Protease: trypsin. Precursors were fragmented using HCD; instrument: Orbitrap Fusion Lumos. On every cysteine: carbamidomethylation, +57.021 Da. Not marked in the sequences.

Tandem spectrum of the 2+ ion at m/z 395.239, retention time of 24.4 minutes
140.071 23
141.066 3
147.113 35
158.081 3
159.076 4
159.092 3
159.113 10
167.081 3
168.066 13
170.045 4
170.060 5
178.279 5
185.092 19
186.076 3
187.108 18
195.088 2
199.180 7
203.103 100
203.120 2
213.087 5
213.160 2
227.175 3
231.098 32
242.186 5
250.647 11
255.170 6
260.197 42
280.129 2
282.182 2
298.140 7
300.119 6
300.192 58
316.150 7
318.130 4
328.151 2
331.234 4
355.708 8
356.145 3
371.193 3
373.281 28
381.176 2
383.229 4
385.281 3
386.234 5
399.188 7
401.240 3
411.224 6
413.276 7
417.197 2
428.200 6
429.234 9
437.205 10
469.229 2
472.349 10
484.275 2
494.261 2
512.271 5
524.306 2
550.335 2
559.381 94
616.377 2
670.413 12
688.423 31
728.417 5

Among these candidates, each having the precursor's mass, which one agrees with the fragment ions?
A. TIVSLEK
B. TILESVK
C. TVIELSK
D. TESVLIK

The answer is D, TESVLIK.

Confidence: 99%
Assignments:
- 147.113: y1
- 159.113: int(SV-CO)
- 187.108: int(SV)
- 199.180: int(LI-CO)
- 203.103: a2
- 213.087: b2-H2O
- 213.160: int(VL)
- 227.175: int(LI)
- 231.098: b2
- 242.186: y2-H2O
- 260.197: y2
- 282.182: int(SVL-H2O)
- 298.140: int(ESV-H2O)
- 300.119: b3-H2O
- 300.192: int(SVL)
- 316.150: int(ESV)
- 318.130: b3
- 373.281: y3
- 386.234: precursor-H2O^2+
- 399.188: b4-H2O
- 413.276: int(SVLI)
- 417.197: b4
- 429.234: int(ESVL)
- 472.349: y4
- 512.271: b5-H2O
- 559.381: y5
- 670.413: y6-H2O
- 688.423: y6